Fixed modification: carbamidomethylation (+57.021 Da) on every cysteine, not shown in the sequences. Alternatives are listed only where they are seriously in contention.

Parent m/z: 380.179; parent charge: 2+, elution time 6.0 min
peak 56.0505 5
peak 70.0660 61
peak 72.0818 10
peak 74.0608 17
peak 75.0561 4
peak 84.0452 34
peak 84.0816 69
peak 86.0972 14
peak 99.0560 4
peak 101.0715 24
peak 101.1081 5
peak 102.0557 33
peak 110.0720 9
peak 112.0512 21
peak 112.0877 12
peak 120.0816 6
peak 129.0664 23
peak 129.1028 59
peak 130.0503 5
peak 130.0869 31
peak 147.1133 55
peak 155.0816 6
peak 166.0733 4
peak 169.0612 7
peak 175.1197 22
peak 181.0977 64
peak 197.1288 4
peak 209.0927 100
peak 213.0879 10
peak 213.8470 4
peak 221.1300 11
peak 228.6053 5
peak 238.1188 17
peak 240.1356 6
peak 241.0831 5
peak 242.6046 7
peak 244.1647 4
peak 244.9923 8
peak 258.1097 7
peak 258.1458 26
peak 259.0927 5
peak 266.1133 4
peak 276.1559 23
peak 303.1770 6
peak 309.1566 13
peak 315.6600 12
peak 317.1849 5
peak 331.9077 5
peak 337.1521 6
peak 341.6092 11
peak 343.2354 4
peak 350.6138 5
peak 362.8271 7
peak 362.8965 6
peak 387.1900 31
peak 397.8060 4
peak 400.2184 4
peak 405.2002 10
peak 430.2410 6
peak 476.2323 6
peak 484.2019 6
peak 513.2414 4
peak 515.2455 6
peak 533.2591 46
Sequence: EPGAEEK - 0.99
Molecular formula: C31H50N8O14
Explained intensity: 66%
Bonds covered: 6 of 6
Protein match: DnaJ homolog subfamily B member 1 (DNAJB1, P25685)
Species: Homo sapiens
Neutral mass: 758.343 Da
Order taken from the database: none
Assigned peaks:
imm P: 70.0660
imm E-H2O: 84.0452
imm K-NH3: 84.0816
GA-CO internal: 101.0715
imm K: 101.1081
a1: 102.0557
GA internal: 129.0664
y1-H2O: 129.1028
y1-NH3: 130.0869
y1: 147.1133
PG internal: 155.0816
b2-H2O: 209.0927
EE-H2O internal: 241.0831
GAE internal: 258.1097
y2-H2O: 258.1458
EE internal: 259.0927
b3-H2O: 266.1133
y2: 276.1559
y6++: 315.6600
b4-H2O: 337.1521
y3-H2O: 387.1900
y3: 405.2002
y4: 476.2323
b5: 484.2019
y5-H2O: 515.2455
y5: 533.2591

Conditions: Sampled organism(s): Homo sapiens. Sample details: treatment: vehicle (DMSO); time: 7 h; method: label-free. Cleaved with trypsin. Method used for fragmentation: HCD.